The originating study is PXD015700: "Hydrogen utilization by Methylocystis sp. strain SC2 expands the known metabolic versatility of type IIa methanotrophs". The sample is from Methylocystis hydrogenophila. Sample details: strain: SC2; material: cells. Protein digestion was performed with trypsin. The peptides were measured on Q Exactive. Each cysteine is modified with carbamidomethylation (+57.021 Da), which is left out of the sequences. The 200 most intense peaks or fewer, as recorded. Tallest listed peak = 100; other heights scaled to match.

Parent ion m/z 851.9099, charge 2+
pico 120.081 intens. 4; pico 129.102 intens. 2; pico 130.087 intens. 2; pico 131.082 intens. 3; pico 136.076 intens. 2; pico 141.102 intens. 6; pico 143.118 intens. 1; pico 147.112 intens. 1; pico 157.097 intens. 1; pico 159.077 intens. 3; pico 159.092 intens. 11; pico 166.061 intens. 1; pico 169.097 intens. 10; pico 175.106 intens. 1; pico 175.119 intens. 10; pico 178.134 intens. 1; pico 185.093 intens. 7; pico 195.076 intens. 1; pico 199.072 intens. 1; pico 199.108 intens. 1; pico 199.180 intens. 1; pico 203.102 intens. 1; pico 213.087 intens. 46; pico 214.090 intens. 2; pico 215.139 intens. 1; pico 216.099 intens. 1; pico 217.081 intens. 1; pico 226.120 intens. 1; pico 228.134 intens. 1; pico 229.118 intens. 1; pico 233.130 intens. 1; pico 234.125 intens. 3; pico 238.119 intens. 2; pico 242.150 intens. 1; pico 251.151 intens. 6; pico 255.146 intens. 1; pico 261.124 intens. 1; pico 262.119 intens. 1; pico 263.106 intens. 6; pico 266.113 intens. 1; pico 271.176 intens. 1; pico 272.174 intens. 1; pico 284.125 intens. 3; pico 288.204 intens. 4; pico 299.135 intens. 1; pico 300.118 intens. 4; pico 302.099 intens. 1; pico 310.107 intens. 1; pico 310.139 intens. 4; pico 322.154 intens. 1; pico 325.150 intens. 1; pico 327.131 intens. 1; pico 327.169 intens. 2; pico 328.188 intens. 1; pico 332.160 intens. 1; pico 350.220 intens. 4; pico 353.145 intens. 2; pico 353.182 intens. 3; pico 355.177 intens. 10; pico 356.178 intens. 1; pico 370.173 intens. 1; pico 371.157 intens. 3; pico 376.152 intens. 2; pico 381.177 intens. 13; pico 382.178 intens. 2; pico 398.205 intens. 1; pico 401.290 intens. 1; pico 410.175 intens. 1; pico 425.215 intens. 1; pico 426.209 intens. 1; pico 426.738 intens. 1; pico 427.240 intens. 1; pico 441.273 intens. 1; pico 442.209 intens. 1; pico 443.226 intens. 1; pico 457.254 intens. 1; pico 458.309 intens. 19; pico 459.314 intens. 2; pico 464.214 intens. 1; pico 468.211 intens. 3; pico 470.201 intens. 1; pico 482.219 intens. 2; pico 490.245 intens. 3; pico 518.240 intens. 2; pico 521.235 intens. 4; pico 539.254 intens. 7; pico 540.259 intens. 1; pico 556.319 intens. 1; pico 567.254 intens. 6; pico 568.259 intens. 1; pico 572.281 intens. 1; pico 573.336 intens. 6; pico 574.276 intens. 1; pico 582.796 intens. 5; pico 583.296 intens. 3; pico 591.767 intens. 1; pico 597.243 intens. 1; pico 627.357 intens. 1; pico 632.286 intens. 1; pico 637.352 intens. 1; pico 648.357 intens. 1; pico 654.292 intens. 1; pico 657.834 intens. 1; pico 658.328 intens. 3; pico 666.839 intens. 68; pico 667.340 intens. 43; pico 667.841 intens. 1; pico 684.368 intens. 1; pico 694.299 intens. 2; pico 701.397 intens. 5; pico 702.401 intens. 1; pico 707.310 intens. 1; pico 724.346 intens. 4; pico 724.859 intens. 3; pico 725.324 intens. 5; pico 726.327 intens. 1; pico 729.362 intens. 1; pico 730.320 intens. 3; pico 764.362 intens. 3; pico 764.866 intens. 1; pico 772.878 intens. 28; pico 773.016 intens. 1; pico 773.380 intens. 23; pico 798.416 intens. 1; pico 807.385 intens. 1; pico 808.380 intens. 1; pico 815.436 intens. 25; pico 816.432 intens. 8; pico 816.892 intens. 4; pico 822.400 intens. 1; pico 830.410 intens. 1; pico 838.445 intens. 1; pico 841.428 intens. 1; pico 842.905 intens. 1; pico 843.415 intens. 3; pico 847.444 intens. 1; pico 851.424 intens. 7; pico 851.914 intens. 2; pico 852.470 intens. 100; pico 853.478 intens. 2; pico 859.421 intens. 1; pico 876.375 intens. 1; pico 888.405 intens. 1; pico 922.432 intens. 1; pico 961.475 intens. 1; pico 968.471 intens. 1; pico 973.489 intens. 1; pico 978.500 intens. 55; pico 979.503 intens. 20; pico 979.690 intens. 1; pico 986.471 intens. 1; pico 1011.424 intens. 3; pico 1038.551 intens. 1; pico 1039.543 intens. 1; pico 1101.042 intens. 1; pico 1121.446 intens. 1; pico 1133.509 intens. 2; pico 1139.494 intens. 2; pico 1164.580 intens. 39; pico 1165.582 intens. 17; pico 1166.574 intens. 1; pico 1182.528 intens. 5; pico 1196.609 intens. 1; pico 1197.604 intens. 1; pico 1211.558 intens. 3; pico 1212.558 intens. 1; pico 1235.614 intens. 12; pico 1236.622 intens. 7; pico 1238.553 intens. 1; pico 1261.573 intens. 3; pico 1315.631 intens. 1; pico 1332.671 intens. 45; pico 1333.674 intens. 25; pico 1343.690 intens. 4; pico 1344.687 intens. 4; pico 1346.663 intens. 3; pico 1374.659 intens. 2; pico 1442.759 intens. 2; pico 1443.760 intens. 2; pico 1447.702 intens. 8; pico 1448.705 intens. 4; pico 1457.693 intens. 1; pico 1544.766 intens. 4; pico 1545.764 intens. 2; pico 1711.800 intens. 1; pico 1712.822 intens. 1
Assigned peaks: 175.119 y(1) +R | 288.204 y(2) +I | 401.290 y(3) +L | 458.309 y(4) +G | 573.336 y(5) +D | 701.397 y(6) +Q | 815.436 y(7) +N | 978.500 y(8) +Y | 1164.580 y(9) +W | 582.796 y(9)^2 | 1235.614 y(10) +A | 1332.671 y(11) +P | 666.839 y(11)^2 | 1447.702 y(12) +D | 724.346 y(12)^2 | 1544.766 y(13) +P | 772.878 y(13)^2 | 159.077 b(2) +AS | 371.157 b(4) +PD | 468.211 b(5) +P | 539.254 b(6) +A | 725.324 b(7) +W | 271.176 y(2)-NH3 | 684.368 y(6)-NH3 | 798.416 y(7)-NH3 | 961.475 y(8)-NH3 | 574.276 y(9)-NH3^2 | 1315.631 y(11)-NH3 | 657.834 y(11)-H2O^2 | 658.328 y(11)-NH3^2 | 764.362 y(13)-NH3^2 | 807.385 y(14)-H2O^2 | 238.119 b(3)-H2O | 353.145 b(4)-H2O | 521.235 b(6)-H2O | 707.310 b(7)-H2O | 131.082 a(2) | 228.134 a(3) | 842.905 precursor-H2O^2 | 851.914 precursor^2 | 141.102 int. PA-CO | 157.097 int. SP-CO | 169.097 int. PA | 185.093 int. SP | 213.087 int. PD | 284.125 int. DPA | 300.118 int. SPD | 310.139 int. PDP | 355.177 int. PAW | 381.177 int. PDPA | 470.201 int. DPAW | 518.240 int. PAWY | 567.254 int. PDPAW | 632.286 int. PAWYN | 730.320 int. PDPAWY | 136.076 immonium Y | 159.092 immonium W | 214.090 int. PD M+1 | 356.178 int. PAW M+1 | 382.178 int. PDPA M+1 | 459.314 y(4) M+1 | 540.259 b(6) M+1 | 568.259 int. PDPAW M+1 | 583.296 y(9)^2 M+1 | 667.340 y(11)^2 M+1 | 667.841 y(11)^2 M+2 | 702.401 y(6) M+1 | 726.327 b(7) M+1 | 764.866 y(13)-NH3^2 M+1 | 773.380 y(13)^2 M+1 | 979.503 y(8) M+1 | 1165.582 y(9) M+1 | 1236.622 y(10) M+1 | 1333.674 y(11) M+1 | 1448.705 y(12) M+1 | 1545.764 y(13) M+1
Candidates, best first:
#1 ASPDPAWYNQDGLIR	0.99
Modified residues: none; Error: -3.4 ppm; Intensity explained: 72%; Bonds covered: 13 of 14; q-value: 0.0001; Measured neutral mass: 1701.805 Da; Order taken from the database: A1-S2